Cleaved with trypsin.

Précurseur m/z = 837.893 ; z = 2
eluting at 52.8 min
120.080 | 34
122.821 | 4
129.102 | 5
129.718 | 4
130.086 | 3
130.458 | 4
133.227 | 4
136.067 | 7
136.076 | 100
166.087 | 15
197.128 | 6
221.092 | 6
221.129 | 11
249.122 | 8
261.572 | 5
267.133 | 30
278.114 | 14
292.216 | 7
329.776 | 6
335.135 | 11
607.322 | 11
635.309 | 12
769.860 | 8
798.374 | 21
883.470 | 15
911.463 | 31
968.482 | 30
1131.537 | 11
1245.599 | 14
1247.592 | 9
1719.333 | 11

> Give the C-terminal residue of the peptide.
Phenylalanine (F).

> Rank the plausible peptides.
- RDYSLYLGYNYTF (confidence 0.99)

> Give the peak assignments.
166.087 → y1
267.133 → y2
635.309 → b5
798.374 → b6
911.463 → b7
968.482 → b8
1131.537 → b9
1245.599 → b10
249.122 → y2-18
607.322 → a5
883.470 → a7
221.092 → int. GY
278.114 → int. YN
335.135 → int. GYN
120.080 → Imm-F
136.076 → Imm-Y

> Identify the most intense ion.
m/z 136.076 is assigned as Imm-Y, that is, the immonium ion of tyrosine.

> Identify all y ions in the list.
y1 and y2.